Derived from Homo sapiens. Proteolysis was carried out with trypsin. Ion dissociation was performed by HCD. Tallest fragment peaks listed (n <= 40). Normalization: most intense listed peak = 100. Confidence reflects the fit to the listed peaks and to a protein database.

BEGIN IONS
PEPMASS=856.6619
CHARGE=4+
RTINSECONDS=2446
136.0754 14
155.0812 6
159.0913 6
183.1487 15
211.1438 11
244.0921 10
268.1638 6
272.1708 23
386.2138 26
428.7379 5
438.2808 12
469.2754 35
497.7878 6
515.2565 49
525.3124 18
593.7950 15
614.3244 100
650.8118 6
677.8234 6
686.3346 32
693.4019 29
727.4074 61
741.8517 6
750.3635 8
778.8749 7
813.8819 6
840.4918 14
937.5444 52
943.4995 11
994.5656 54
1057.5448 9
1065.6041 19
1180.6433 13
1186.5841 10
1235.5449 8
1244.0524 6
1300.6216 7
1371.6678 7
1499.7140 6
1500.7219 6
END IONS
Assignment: RPAISPAYSNENAQGSWNGDQDAGPLLVENPR
Reliability: high
PTMs: none
Formula: C146H223N45O51
Calculated monoisotopic mass: 3422.6240 Da
Precursor mass error: -1.6 ppm
Bonds covered: 20 of 31
Protein's organism: Homo sapiens
Measured neutral mass: 3422.618 Da
Peak identities: 136.0754 imm(Y) | 155.0812 int. GP | 159.0913 imm(W) | 183.1487 int. PL-CO | 211.1438 int. PL | 244.0921 int. NE | 268.1638 int. GPL | 272.1708 y2 | 386.2138 y3 | 428.7379 b8++ | 438.2808 b4 | 469.2754 y8++ | 497.7878 y9++ | 515.2565 y4 | 525.3124 b5 | 593.7950 b11++ | 614.3244 y5 | 650.8118 b12++ | 677.8234 b13-NH3++ | 686.3346 b13++ | 693.4019 b7 | 727.4074 y6 | 741.8517 b14-NH3++ | 750.3635 b14++ | 778.8749 b15++ | 813.8819 b16-NH3++ | 840.4918 y7 | 937.5444 y8 | 943.4995 b9 | 994.5656 y9 | 1057.5448 b10 | 1065.6041 y10 | 1186.5841 b11 | 1235.5449 b24-NH3++ | 1244.0524 b24++ | 1300.6216 b12 | 1371.6678 b13 | 1499.7140 b14 | 1500.7219 b14 13C